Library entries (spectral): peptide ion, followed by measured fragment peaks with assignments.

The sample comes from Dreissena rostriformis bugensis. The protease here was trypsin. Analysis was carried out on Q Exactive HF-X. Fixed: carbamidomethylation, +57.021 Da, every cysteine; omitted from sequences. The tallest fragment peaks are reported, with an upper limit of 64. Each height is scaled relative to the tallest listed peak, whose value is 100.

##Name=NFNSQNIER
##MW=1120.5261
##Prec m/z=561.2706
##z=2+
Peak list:
101.071 (7) "imm. Q"
101.108 (5)
102.055 (8) "imm. E"
104.053 (5)
110.072 (20)
120.081 (45) "imm. F"
126.055 (7)
129.102 (100)
130.065 (11)
130.087 (10)
136.076 (17)
147.113 (12)
158.093 (5) "y1-17"
159.076 (6)
173.129 (6)
175.087 (12)
175.119 (50) "y1"
187.071 (5)
189.086 (10)
195.114 (6)
197.165 (11)
199.181 (6)
201.124 (5)
210.026 (12)
215.140 (6)
217.081 (5)
217.100 (18)
223.155 (13)
234.124 (84) "a2"
242.187 (6)
244.131 (5)
245.094 (11) "b2-17"
262.118 (24) "b2"
288.203 (78)
304.161 (16) "y2"
342.110 (6)
359.137 (6) "b3-17"
417.248 (9) "y3"
512.290 (40)
531.290 (19) "y4"
611.323 (5)
621.304 (7)
622.303 (9)
642.324 (6) "y5-17"
659.350 (16) "y5"
746.380 (56) "y6"
748.363 (5)
750.345 (10)
751.349 (12)
833.390 (14)
842.411 (6) "y7-18"
843.392 (25) "y7-17"
845.417 (8)
860.420 (100) "y7"
862.384 (13)
871.417 (15)
878.401 (16)
879.406 (52)
991.481 (8)
992.493 (30)
1000.445 (7)
1006.491 (5)
1007.495 (6) "y8"
1017.471 (32)
END
Est. probability: 0.99

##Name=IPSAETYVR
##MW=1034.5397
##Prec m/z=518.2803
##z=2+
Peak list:
101.071 (9)
102.055 (11) "imm. E"
104.053 (8)
110.072 (29)
116.071 (7)
120.081 (58)
127.086 (8)
129.102 (70)
130.065 (7)
130.086 (19)
133.043 (9)
136.076 (32) "imm. Y"
141.102 (9)
143.118 (9)
147.113 (34)
155.081 (8)
157.097 (17)
157.134 (10)
158.092 (8) "y1-17"
159.077 (7)
159.092 (10)
159.113 (8)
169.097 (14)
171.113 (13)
175.119 (29) "y1"
183.113 (10)
183.149 (15) "a2"
185.092 (23)
186.124 (36)
187.145 (15)
197.129 (12)
201.124 (30)
211.143 (12) "b2"
215.139 (24)
217.134 (7)
229.118 (13)
238.118 (10) "internal PSA-18"
240.134 (7)
256.129 (8) "internal PSA"
258.145 (10)
283.141 (7)
304.150 (7)
370.173 (10)
412.208 (7)
429.245 (25)
437.251 (7) "y3"
461.735 (62) "y8^2+"
483.257 (19)
486.235 (9)
538.297 (20) "y4"
592.310 (14)
595.307 (8)
649.303 (7)
667.339 (19) "y5"
726.345 (7)
738.377 (47) "y6"
741.370 (14)
794.393 (9)
807.404 (11) "y7-18"
823.402 (23)
825.410 (100) "y7"
835.401 (7)
921.464 (8)
922.461 (43) "y8"
END
Est. probability: 0.90

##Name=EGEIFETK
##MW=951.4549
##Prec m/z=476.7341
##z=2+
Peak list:
102.055 (33) "a1"
110.071 (51)
120.081 (61) "imm. F"
129.102 (100) "y1-18"
130.050 (12)
130.087 (24) "y1-17"
136.076 (76)
141.066 (16)
141.102 (29)
143.118 (10)
147.113 (43) "y1"
157.097 (16)
158.093 (8)
159.076 (9) "a2"
169.061 (22) "b2-18"
169.097 (14)
173.092 (10)
173.129 (8)
175.119 (50)
185.092 (13)
186.124 (9)
187.071 (15) "b2"
187.144 (11)
197.129 (21)
201.087 (8)
201.123 (16)
204.134 (10)
213.861 (8)
215.140 (15)
223.155 (9)
230.150 (12) "y2-18"
235.108 (11)
244.166 (13)
248.161 (69) "y2"
249.123 (10)
249.160 (20)
270.109 (8)
277.119 (16)
298.103 (19) "b3-18"
359.193 (34) "y3-18"
365.180 (14)
377.204 (21) "y3"
383.193 (14)
402.246 (8)
408.721 (20)
440.721 (38)
524.271 (64) "y4"
549.314 (35)
588.303 (11)
632.350 (22)
637.357 (15) "y5"
644.847 (8)
674.346 (10)
675.350 (20)
679.370 (9)
682.266 (8)
696.351 (18)
719.382 (75)
765.367 (8)
783.379 (44)
788.427 (8)
816.427 (10)
839.401 (8)
880.428 (8)
END
Est. probability: 0.99

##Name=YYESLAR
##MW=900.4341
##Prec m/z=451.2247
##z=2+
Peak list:
102.055 (2) "imm. E"
110.072 (3)
112.087 (2) "imm. R-17"
119.049 (4)
120.081 (4)
128.107 (1)
129.102 (13)
130.087 (3)
132.077 (2)
136.076 (100) "imm. Y"
143.118 (12)
147.044 (2)
147.113 (4)
155.082 (1)
158.093 (4) "y1-17"
171.113 (5)
173.128 (4) "internal SL-28"
175.119 (23) "y1"
183.113 (1) "internal SL-18"
186.124 (1)
187.108 (3)
201.124 (3) "internal SL"
214.086 (1)
217.082 (2) "internal ES"
229.131 (5) "y2-17"
246.156 (3) "y2"
249.159 (3)
265.118 (3) "internal YE-28"
286.140 (7)
293.113 (2) "internal YE"
299.139 (36) "a2"
312.155 (3)
315.113 (2)
321.156 (3)
327.135 (4) "b2"
342.212 (2) "y3-17"
359.240 (4) "y3"
364.164 (2)
380.146 (2) "internal YES"
390.144 (1)
416.229 (2)
421.184 (2)
429.246 (1) "y4-17"
434.238 (2)
446.272 (21) "y4"
458.310 (3)
500.229 (1)
518.239 (17)
557.305 (8) "y5-18"
558.297 (3)
573.335 (4)
575.314 (53) "y5"
599.292 (2)
617.309 (2)
658.374 (1)
659.374 (2)
702.373 (8)
714.318 (2)
721.351 (1) "y6-17"
732.336 (2)
738.377 (27) "y6"
801.343 (3)
802.356 (1)
803.428 (4)
END
Est. probability: 0.99